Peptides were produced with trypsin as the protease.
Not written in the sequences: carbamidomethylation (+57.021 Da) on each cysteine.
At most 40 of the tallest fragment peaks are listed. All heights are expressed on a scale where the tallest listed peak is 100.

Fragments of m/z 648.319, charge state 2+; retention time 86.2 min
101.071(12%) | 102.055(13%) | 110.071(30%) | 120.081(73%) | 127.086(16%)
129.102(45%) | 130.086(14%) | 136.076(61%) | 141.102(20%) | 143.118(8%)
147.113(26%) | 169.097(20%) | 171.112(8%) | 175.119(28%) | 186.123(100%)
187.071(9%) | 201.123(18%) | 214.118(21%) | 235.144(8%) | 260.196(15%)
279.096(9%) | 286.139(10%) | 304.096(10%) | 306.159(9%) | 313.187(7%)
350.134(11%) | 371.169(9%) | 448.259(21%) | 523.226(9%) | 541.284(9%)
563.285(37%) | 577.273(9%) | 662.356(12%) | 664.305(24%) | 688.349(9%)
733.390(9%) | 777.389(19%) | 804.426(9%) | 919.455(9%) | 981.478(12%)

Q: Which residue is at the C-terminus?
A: Lysine (K)

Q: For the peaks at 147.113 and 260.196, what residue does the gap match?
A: Gap 113.083: leucine or isoleucine (L/I), residue mass 113.084.

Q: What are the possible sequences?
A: NVYDAAVN(+0.98)GMLK
Confidence: confident
Next best: -

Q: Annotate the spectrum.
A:
- y1-H2O, 129.102
- y1-NH3, 130.086
- Imm-Y, 136.076
- int(AV-CO), 143.118
- y1, 147.113
- int(AV), 171.112
- a2, 186.123
- int(DA), 187.071
- b2, 214.118
- y2, 260.196
- int(YD), 279.096
- int(AVN(+0.98)), 286.139
- int(N(+0.98)GM), 304.096
- int(YDA), 350.134
- y4, 448.259
- y5, 563.285
- y6, 662.356
- y7, 733.390
- y8, 804.426
- y9, 919.455

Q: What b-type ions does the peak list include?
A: b2.

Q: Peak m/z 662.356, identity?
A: The peak at m/z 662.356 is y6: the last 6 residues (VNGMLK), charge 1+.